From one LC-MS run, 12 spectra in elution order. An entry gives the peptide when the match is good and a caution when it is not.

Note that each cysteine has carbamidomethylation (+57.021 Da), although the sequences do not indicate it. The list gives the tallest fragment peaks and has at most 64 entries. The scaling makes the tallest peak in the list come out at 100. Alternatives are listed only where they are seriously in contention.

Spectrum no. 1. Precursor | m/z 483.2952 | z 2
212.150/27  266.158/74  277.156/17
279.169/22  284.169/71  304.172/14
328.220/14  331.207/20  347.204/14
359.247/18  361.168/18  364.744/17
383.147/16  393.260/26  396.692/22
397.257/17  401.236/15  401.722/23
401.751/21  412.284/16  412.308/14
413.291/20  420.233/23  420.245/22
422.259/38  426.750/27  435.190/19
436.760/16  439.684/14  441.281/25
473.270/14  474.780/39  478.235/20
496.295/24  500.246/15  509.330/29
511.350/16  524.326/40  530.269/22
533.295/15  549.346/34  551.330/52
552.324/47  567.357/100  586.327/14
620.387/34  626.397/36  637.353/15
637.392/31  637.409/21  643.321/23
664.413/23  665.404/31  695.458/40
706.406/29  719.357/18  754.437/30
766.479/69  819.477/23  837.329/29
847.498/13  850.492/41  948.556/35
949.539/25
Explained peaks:
mz,ion
284.169,y2 +HK
397.257,y3 +I
567.357,y5 +GL
695.458,y6 +K
766.479,y7 +A
819.477,b8
266.158,y2-H2O
551.330,b6-H2O
552.324,b6-NH3
664.413,b7-H2O
665.404,b7-NH3
401.236,b8-H2O++
401.722,b8-NH3++
474.780,precursor-NH3++
Best match: QAAKGLIHK
Match confidence: 90%
Other contenders: none
Modifications: none | Error: -6.2 ppm | Explained intensity: 36% | Bond coverage: 6 of 8 | Residues whose order the peaks leave open: Q1-A2, G5-L6

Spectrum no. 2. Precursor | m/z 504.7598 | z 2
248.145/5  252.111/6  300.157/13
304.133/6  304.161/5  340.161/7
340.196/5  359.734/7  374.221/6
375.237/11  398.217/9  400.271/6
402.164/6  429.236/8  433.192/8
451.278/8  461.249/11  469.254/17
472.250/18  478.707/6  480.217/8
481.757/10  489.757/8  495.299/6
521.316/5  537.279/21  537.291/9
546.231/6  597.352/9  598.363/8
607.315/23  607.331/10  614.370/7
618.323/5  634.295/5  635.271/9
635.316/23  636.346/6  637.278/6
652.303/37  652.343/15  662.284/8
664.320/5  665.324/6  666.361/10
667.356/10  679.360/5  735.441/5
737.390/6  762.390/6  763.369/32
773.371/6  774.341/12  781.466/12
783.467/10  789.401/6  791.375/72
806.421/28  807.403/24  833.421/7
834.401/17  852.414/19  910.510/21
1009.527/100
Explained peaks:
mz,ion
537.279,y4
652.303,y5 +D
461.249,y7++ +IR
472.250,b4
635.316,b5 +Y
763.369,b6 +Q
834.401,b7 +A
634.295,y5-H2O
635.271,y5-NH3
791.375,y6-NH3
340.196,b3-NH3
607.315,a5
806.421,a7
Best match: SIRDYQAR
Match confidence: 90%
Other contenders: none
Modifications: none | Error: -9.7 ppm | Explained intensity: 36% | Bond coverage: 6 of 7 | Residues whose order the peaks leave open: I2-R3

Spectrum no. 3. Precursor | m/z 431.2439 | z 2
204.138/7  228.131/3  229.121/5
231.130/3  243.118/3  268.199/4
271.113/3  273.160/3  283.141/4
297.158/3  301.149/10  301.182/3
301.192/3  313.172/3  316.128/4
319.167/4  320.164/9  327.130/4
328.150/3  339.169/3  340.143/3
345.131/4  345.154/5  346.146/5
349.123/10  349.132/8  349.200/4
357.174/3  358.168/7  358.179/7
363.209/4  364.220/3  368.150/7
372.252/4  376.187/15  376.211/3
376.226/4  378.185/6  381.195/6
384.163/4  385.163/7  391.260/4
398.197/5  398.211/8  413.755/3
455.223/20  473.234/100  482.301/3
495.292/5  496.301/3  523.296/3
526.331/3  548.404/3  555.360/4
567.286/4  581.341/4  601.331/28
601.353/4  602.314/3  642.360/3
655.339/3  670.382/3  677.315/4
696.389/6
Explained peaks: -
Best match: not identified

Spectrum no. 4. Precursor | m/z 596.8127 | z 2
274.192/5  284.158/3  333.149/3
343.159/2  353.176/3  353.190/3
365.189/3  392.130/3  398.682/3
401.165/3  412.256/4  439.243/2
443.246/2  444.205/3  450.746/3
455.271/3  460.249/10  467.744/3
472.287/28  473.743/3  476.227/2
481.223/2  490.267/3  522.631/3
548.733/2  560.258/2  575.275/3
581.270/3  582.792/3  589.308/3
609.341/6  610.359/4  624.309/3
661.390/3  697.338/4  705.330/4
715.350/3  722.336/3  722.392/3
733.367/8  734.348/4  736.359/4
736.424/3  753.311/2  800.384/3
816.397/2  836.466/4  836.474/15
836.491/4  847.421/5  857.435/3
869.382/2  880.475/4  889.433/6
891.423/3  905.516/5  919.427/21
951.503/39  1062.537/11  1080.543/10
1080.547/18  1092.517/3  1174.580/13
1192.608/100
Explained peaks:
mz,ion
274.192,y2 +VR
460.249,y4 +GE
575.275,y5 +D
889.433,y8 +NLS
733.367,b6
919.427,b8 +GE
715.350,b6-H2O
1192.608,precursor
Best match: FRNLSDGEVR
Match confidence: 35%
Other contenders: none

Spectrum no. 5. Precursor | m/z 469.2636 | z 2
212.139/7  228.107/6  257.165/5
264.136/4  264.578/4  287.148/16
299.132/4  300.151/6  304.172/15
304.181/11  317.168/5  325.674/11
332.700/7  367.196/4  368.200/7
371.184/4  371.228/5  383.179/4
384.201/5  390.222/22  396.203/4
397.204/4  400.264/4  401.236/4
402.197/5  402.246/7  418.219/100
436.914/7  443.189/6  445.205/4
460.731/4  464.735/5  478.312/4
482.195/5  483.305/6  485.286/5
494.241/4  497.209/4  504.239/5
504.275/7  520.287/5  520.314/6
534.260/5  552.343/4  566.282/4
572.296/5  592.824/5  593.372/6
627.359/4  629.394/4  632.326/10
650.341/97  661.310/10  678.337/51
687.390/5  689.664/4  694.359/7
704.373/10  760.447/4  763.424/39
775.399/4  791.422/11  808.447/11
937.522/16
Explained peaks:
mz,ion
520.314,y4
418.219,b3 +FRN
678.337,b5 +PY
791.422,b6 +I
287.148,b2-NH3
661.310,b5-NH3
390.222,a3
650.341,a5
763.424,a6
937.522,precursor
Best match: FRNPYIK
Match confidence: 65%
Other contenders: none

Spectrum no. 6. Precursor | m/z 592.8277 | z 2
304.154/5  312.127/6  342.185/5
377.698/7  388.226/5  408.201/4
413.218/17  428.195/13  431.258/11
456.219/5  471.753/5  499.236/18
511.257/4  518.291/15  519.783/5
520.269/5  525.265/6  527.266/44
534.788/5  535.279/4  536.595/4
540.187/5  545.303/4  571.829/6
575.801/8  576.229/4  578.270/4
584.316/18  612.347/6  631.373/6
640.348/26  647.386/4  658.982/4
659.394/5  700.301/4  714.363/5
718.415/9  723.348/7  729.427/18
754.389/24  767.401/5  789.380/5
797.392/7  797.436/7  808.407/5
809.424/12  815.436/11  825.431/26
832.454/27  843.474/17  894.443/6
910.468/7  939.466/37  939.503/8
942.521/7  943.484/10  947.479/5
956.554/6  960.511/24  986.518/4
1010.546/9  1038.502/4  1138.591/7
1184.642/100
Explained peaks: -
Best match: no reliable match

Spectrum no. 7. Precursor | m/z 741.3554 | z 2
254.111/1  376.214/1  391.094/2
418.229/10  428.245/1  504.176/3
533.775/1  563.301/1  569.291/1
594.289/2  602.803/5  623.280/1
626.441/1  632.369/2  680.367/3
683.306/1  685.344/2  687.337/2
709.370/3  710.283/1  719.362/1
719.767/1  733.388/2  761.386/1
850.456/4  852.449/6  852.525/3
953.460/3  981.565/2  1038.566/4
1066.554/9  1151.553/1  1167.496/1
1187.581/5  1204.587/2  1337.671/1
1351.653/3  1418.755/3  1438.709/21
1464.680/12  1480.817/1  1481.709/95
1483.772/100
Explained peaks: -
Best match: no reliable match

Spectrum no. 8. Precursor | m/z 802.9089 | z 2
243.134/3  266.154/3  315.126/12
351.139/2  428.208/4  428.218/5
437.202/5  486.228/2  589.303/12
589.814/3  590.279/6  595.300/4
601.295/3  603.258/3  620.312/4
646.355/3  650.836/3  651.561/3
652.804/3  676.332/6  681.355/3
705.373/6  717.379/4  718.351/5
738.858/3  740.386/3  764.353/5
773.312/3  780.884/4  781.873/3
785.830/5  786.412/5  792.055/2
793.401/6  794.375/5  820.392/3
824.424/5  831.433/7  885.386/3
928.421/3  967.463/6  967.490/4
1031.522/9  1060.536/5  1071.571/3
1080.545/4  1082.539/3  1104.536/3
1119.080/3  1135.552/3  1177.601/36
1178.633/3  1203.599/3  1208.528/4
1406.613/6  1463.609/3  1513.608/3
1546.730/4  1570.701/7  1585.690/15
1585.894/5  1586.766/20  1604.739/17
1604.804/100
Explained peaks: -
Best match: none found

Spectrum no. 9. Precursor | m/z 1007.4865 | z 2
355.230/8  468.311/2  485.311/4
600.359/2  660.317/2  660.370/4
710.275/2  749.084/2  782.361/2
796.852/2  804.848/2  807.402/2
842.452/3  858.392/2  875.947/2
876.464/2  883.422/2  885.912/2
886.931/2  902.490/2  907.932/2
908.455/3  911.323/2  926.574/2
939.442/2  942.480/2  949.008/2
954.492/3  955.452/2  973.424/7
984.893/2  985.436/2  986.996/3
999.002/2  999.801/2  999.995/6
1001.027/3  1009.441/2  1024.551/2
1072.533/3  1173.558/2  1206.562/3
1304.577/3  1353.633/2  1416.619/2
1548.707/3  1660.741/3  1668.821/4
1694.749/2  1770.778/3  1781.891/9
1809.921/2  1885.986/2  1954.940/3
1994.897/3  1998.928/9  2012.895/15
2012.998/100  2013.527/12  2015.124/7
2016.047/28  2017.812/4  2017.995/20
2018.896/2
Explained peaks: -
Best match: not identified

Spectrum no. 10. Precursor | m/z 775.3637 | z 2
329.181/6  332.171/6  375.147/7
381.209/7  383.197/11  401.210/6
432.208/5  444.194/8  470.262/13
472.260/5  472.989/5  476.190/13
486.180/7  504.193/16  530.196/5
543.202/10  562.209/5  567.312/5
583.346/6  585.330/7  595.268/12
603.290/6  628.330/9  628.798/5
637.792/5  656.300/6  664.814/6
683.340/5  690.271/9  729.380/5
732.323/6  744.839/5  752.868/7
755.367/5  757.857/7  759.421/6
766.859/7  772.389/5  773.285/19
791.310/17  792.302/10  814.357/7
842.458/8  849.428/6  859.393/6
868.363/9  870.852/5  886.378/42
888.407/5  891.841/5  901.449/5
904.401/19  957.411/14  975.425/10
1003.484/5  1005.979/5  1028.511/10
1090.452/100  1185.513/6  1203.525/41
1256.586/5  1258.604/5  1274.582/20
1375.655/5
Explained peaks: -
Best match: no confident match

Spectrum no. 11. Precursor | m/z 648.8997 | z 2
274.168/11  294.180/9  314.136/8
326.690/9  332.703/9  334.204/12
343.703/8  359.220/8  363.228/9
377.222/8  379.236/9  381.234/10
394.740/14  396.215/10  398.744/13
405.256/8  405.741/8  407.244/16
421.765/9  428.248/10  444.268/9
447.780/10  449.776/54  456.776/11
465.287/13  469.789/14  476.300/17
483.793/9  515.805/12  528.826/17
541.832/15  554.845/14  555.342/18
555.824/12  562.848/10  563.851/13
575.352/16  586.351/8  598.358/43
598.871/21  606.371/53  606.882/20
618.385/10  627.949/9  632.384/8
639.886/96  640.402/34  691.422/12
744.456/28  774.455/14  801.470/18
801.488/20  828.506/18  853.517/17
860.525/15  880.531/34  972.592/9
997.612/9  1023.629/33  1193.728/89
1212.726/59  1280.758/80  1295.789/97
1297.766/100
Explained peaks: -
Best match: unidentified

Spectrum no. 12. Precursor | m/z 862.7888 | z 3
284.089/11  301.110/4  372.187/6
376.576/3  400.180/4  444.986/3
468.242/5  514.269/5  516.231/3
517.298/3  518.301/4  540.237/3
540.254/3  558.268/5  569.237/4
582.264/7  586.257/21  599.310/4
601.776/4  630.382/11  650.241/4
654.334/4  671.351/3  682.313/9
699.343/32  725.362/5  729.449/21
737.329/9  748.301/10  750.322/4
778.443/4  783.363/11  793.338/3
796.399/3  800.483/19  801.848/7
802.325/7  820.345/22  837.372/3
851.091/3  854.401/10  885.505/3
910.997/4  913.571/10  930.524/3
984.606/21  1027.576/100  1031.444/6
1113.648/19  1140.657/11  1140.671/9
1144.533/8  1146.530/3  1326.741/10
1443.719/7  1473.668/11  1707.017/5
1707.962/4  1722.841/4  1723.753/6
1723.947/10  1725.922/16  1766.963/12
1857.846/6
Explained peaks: -
Best match: not identified

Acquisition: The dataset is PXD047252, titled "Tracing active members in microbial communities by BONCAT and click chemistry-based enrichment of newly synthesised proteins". Species in the dataset: Saccharomyces cerevisiae and Escherichia coli str. K-12 substr. W3110. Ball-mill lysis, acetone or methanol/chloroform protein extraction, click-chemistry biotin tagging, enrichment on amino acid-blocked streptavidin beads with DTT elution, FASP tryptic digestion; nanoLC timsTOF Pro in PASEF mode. Proteins were subjected to digestion with trypsin. Spectra from Bruker Daltonics timsTOF series.